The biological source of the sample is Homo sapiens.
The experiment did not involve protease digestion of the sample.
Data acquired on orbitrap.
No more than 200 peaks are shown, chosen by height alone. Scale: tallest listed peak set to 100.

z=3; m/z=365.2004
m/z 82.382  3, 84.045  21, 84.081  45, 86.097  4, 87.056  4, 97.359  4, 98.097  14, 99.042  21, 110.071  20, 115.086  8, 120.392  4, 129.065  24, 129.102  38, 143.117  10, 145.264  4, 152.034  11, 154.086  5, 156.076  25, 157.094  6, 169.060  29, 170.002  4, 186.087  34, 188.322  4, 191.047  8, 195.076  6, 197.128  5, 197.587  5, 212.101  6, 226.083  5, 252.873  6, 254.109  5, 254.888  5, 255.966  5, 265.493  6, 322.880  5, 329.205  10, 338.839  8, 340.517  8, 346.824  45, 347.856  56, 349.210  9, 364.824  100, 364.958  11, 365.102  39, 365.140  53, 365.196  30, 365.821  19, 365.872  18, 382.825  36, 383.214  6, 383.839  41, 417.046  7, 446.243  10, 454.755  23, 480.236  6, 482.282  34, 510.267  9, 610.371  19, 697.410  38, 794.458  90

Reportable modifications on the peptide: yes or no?
Negative.

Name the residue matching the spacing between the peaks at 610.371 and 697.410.
Difference 87.039, in line with serine (S) (residue mass 87.032).

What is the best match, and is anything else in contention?
GQNPSKVRAH
Certainty: 0.99

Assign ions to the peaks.
| m/z | ion |
|---|---|
| 84.045 | imm Q-NH3 |
| 84.081 | imm K-NH3 |
| 87.056 | imm N |
| 110.071 | imm H |
| 156.076 | y1 |
| 169.060 | b2-NH3 |
| 186.087 | b2 |
| 212.101 | int. NP |
| 265.493 | y7 3+ |
| 349.210 | y6 2+ |
| 365.196 | prec 3+ |
| 383.214 | y3 |
| 446.243 | y8-NH3 2+ |
| 454.755 | y8 2+ |
| 482.282 | y4 |
| 510.267 | y9-NH3 2+ |
| 610.371 | y5 |
| 697.410 | y6 |
| 794.458 | y7 |